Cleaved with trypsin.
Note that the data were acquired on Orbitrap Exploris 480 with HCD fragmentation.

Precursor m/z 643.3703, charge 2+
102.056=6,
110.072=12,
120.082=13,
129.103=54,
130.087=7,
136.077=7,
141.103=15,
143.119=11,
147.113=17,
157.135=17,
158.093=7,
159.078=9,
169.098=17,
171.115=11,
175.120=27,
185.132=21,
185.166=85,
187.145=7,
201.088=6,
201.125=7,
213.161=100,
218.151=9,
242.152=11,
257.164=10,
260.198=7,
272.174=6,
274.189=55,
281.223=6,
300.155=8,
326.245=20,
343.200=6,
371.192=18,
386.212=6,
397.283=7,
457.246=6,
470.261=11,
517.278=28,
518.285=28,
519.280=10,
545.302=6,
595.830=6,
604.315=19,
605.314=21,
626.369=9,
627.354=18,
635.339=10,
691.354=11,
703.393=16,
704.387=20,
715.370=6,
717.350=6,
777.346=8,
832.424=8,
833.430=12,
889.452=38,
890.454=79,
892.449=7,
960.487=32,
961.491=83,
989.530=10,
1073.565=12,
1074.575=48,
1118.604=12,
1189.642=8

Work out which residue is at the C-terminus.
Lysine (K).

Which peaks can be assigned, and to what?
- y1 +K, 147.113
- y2 +A, 218.151
- y5 +PMA, 517.278
- y6 +S, 604.315
- y7 +V, 703.393
- y8 +E, 832.424
- y9 +G, 889.452
- y10 +A, 960.487
- y11 +I, 1073.565
- b2 +LV, 213.161
- b3 +I, 326.245
- b4 +A, 397.283
- y1-H2O, 129.103
- y1-NH3, 130.087
- y2-NH3, 201.125
- a2, 185.166
- int IAG, 242.152
- int IAGE, 371.192
- Imm-E, 102.056

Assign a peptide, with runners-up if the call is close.
#1 LVIAGEVSPMAAK: 99%

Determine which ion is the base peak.
Assignment for m/z 213.161: b2, i.e. the first 2 residues (LV), charge 1+.